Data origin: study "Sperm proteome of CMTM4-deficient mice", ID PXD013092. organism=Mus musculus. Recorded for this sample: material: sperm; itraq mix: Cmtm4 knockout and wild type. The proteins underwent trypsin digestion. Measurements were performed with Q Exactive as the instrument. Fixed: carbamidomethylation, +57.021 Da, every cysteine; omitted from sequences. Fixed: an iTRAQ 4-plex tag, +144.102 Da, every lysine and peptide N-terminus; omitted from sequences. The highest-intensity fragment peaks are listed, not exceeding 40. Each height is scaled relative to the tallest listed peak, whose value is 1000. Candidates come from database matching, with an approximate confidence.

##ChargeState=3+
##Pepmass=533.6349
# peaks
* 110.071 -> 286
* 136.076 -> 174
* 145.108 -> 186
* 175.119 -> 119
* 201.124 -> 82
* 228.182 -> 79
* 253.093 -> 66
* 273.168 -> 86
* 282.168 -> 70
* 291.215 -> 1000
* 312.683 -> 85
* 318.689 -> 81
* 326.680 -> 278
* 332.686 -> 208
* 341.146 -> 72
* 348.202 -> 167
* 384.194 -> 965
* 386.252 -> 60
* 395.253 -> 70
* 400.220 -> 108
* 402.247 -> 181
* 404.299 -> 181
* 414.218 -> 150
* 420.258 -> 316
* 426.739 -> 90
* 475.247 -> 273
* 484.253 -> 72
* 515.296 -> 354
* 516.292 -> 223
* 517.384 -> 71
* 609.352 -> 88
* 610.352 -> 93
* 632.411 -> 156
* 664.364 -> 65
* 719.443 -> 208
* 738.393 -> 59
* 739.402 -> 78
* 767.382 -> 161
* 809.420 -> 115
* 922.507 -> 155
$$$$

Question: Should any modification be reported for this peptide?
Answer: No.

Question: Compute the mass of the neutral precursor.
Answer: 1597.883 Da, from (m/z − 1.00728) × 3.

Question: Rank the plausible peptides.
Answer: QLEHDISVIEK, probability 99%

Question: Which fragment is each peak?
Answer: imm H = 110.07, intact tag = 145.11, internal IS = 201.12, internal HD = 253.09, b1 = 273.17, y1 = 291.22, b4²⁺ = 326.68, b5²⁺ = 384.19, b2 = 386.25, y2-H2O = 402.25, y2 = 420.26, b7-H2O²⁺ = 475.25, b7²⁺ = 484.25, b3 = 515.30, y4 = 632.41, y5 = 719.44, b5 = 767.38

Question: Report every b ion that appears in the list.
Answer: b1, b2, b3, b4, b5 and b7.